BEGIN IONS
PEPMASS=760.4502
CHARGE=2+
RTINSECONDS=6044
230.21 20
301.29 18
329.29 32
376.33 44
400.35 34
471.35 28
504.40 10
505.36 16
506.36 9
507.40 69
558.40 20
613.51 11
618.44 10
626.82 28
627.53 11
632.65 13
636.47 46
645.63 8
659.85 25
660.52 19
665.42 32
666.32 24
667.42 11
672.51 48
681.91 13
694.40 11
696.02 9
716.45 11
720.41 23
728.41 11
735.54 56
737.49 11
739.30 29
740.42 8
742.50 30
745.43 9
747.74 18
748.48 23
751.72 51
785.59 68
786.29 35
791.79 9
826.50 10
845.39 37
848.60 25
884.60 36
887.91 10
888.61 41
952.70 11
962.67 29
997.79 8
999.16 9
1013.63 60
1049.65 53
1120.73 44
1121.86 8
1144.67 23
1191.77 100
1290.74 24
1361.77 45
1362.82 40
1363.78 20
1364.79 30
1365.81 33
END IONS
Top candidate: [TMT6plex]-VAASNIVQ[Deamidated]MK[TMT6plex], secure
Molecular formula: C61[13C]8H120N14[15N]2O19S
Calculated mass: 1518.8845 Da
Matched intensity: 53%
Protein: Proteasome subunit beta type-2 (PSMB2, P49721)
Annotation:
301.29  a1
329.29  b1
376.33  y1
400.35  b2
471.35  b3
507.40  y2
558.40  b4
618.44  y3-18
636.47  y3
672.51  b5
735.54  y4
751.72  precursor-18^2
785.59  b6
848.60  y5
884.60  b7
962.67  y6
1013.63  b8
1049.65  y7
1120.73  y8
1121.86  y8+i
1144.67  b9
1191.77  y9

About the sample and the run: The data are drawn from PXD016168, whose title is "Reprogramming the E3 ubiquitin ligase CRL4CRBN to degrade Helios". The sample comes from Homo sapiens. Sample details: run type: fraction series; strain: Jurkat; material: cells; health: T-cell acute lymphoblastic leukemia cell line; time: 4 hours; tmt channels: vehicle (DMSO) x3, ALV1 1 µM, ALV2 1 µM; fraction: 24. Enzyme used for proteolysis: trypsin. Acquisition details: instrument Orbitrap Fusion Lumos, fragmentation CID. Expect fragment mass errors of up to 0.5 m/z.